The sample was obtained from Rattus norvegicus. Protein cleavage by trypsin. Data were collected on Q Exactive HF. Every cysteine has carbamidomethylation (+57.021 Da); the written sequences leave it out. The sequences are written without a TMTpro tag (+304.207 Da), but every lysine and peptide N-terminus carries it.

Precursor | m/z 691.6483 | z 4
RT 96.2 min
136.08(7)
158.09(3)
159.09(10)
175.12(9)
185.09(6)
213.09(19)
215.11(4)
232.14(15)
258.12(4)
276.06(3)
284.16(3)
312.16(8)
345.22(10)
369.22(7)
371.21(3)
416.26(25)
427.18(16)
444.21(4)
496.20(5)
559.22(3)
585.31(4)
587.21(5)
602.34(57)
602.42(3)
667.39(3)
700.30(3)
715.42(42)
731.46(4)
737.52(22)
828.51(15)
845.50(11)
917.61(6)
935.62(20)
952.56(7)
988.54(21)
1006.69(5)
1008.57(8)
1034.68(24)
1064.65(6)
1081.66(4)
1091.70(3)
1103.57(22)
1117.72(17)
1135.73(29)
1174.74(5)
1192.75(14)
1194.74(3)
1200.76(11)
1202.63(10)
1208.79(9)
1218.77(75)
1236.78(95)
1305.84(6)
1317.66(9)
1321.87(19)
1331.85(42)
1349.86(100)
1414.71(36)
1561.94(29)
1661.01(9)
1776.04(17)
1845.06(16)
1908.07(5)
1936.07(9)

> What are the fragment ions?
158.09 [y1-NH3]; 159.09 [Imm-W]; 175.12 [y1]; 185.09 [int. PD-CO]; 213.09 [int. PD]; 215.11 [y2-NH3]; 232.14 [y2]; 258.12 [int. WA]; 276.06 [int. DC]; 312.16 [int. PDV]; 345.22 [y3]; 371.21 [int. LWA]; 416.26 [y4]; 427.18 [int. PDVD]; 585.31 [y5-NH3]; 587.21 [int. PDVDC]; 602.34 [y5]; 700.30 [int. PDVDCL]; 715.42 [y6]; 737.52 [b1]; 828.51 [y7]; 917.61 [b3-H2O]; 935.62 [b3]; 988.54 [y8]; 1006.69 [a4]; 1034.68 [b4]; 1103.57 [y9]; 1117.72 [b5-H2O]; 1135.73 [b5]; 1202.63 [y10]; 1208.79 [a6]; 1218.77 [b6-H2O]; 1236.78 [b6]; 1317.66 [y11]; 1321.87 [a7]; 1331.85 [b7-H2O]; 1349.86 [b7]; 1414.71 [y12]; 1561.94 [b9]; 1661.01 [b10]; 1776.04 [b11]; 1908.07 [a12]; 1936.07 [b12]

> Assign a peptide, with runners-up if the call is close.
KPTVTTIPDVDCLLWAIGR (0.99)

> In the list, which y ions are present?
y1, y2, y3, y4, y5, y6, y7, y8, y9, y10, y11 and y12.

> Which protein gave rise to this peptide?
Glutathione reductase (Gsr, P70619), residues 219 to 237.

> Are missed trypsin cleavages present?
Missed cleavages: none.